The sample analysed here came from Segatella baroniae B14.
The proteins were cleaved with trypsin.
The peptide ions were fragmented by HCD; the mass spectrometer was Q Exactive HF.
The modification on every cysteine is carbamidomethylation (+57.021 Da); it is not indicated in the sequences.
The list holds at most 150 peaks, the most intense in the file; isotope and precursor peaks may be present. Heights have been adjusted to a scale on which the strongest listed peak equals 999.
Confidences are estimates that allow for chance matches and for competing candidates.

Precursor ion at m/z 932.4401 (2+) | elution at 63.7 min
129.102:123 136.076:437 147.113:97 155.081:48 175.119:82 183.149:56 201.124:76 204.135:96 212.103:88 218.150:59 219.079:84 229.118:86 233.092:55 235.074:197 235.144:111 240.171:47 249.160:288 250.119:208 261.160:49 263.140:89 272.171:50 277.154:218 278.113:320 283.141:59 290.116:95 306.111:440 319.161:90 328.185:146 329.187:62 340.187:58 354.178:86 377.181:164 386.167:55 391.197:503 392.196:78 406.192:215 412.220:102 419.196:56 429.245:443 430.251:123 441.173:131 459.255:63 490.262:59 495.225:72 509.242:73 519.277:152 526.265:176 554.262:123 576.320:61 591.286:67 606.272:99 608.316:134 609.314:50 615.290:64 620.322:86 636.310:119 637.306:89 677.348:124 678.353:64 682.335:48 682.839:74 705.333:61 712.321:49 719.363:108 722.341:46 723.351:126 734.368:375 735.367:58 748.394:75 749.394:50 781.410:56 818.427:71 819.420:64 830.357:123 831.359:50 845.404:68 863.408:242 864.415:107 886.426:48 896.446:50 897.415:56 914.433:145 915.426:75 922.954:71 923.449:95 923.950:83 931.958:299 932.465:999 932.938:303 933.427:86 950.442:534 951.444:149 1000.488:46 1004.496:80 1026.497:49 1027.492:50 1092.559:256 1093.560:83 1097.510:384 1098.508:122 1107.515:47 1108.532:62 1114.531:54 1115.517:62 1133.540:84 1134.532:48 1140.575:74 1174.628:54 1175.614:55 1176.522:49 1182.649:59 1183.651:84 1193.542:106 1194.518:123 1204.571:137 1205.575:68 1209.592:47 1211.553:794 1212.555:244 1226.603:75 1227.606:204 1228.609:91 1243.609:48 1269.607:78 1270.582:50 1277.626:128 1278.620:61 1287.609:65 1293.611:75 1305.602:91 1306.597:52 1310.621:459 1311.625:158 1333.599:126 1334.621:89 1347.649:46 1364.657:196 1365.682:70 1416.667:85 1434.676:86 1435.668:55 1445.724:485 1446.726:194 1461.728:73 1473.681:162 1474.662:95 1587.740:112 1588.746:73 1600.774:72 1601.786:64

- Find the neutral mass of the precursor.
  Evaluating 2 × (m/z − 1.00728) gives 1862.866 Da.

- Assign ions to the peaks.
  1211.553 (y12) | 950.442 (y10) | 391.197 (b3) | 1310.621 (y13) | 136.076 (imm Y) | 1097.510 (y11) | 734.368 (y8) | 278.113 (int(YN)) | 249.160 (a2) | 1212.555 (y12 13C) | 863.408 (y9) | 277.154 (b2) | 406.192 (y4) | 250.119 (int(YN-CO)) | 526.265 (a4) | 377.181 (int(NYV)) | 1473.681 (y14) | 1311.625 (y13 13C) | 519.277 (y5) | 951.444 (y10 13C) | 914.433 (b7) | 441.173 (int(YNY)) | 677.348 (y7) | 554.262 (b4) | 1194.518 (y12-NH3) | 129.102 (y1-H2O) | 1098.508 (y11 13C) | 636.310 (b5-NH3) | 1587.740 (y15) | 235.144 (int(YV-CO)) | 864.415 (y9 13C) | 1193.542 (y12-H2O) | 606.272 (y12++) | 147.113 (y1) | 204.135 (y2) | 319.161 (y3) | 263.140 (int(YV)) | 620.322 (y6) | 201.124 (int(LS)) | 1588.746 (y15 13C) | 845.404 (y9-H2O) | 678.353 (y7 13C) | 735.367 (y8 13C) | 897.415 (b7-NH3)

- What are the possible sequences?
  LYNYVNFSEGGTLSDGK
Confidence in the match: confident, 99%
Apparently also in the isolation window: GVDNIHSLYDATFPNAK, charge 2, m/z 931.46; its peaks: 218.150 (y2) | 386.167 (b4) | 429.245 (y4) | 748.394 (y7) | 1226.603 (y11)